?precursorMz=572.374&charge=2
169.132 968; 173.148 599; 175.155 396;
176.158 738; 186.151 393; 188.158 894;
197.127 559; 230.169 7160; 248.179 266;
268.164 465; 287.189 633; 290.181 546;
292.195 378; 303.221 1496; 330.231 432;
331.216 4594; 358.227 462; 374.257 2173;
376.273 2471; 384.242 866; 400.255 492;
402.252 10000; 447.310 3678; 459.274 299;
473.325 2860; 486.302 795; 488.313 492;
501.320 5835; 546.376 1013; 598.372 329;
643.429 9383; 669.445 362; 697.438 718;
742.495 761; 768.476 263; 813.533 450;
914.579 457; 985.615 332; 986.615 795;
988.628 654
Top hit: (+229.16)-TAVPVAK(+229.16)
Chance of being right: 0.99
Also possible: none found
Mods: a TMT 6/10/11-plex tag on the N-terminus and a TMT 6/10/11-plex tag on K7; Molecular formula: C47[13C]8H96N10[15N]2O13; Share of listed intensity explained: 85%; Bonds covered: 6 of 6; Order not fixed by the main ion series: none
Assigned peaks: 376.273 = y1; 447.310 = y2; 546.376 = y3; 643.429 = y4; 742.495 = y5; 813.533 = y6; 331.216 = b1; 402.252 = b2; 501.320 = b3; 598.372 = b4; 697.438 = b5; 768.476 = b6; 384.242 = b2-H2O; 303.221 = a1; 374.257 = a2; 473.325 = a3; 669.445 = a5; 169.132 = internal-VP-CO; 197.127 = internal-VP; 268.164 = internal-AVP; 230.169 = cleaved tag

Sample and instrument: They suggest casein labelled with tandem mass tags (TMT) and measured in four runs, possibly as a method or standard test. Protein cleavage by trypsin. The data were collected using HCD fragmentation.